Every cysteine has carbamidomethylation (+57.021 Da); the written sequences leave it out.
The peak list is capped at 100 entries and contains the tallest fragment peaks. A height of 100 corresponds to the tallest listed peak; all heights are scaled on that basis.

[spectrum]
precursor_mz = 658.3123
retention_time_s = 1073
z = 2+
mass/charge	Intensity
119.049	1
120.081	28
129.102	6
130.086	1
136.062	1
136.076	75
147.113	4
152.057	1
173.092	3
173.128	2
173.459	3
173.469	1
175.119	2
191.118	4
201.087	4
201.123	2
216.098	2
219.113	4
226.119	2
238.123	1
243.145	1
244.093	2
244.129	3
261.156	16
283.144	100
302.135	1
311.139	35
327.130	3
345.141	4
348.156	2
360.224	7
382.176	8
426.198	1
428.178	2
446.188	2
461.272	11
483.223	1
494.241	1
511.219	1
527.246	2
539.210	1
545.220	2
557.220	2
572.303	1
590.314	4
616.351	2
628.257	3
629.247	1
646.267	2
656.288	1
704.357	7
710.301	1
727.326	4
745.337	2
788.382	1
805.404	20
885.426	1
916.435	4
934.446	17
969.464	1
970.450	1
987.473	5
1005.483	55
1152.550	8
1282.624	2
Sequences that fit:
1. YFAETNETVNK 99%
PTMs: none; Mass error: +0.6 ppm; Intensity explained: 91%; Bond coverage: 10 of 10; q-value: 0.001; Neutral mass: 1314.610 Da; Termini: one end was not made by the enzyme
Identified fragments: 120.081 (immonium F); 129.102 (y_1-H2O); 130.086 (y_1-NH3); 136.076 (immonium Y); 147.113 (y_1); 173.092 (int AE-CO); 173.128 (int TV-CO); 191.118 (int FA-CO); 201.087 (int AE); 201.123 (int TV); 216.098 (int TN); 219.113 (int FA); 243.145 (y_2-H2O); 244.093 (int NE); 244.129 (y_2-NH3); 261.156 (y_2); 283.144 (a_2); 302.135 (int AET); 311.139 (b_2); 327.130 (int ETN-H2O); 345.141 (int ETN); 348.156 (int FAE); 360.224 (y_3); 382.176 (b_3); 446.188 (int TNET); 461.272 (y_4); 483.223 (a_4); 494.241 (y_9-H2O 2+); 511.219 (b_4); 572.303 (y_5-H2O); 590.314 (y_5); 704.357 (y_6); 788.382 (y_7-NH3); 805.404 (y_7); 916.435 (y_8-H2O); 934.446 (y_8); 987.473 (y_9-H2O); 1005.483 (y_9); 1152.550 (y_10)

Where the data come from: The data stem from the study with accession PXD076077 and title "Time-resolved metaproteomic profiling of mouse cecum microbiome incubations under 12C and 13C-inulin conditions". Cecal microbial cells incubated anaerobically at 37 °C in 10-fold diluted Gifu medium with 4 g/l inulin or U-13C-inulin; proteins trypsin-digested; label-free DDA LC-MS/MS on Orbitrap Fusion. Proteins were subjected to digestion with trypsin. Instrument: Orbitrap Fusion; fragmentation: HCD.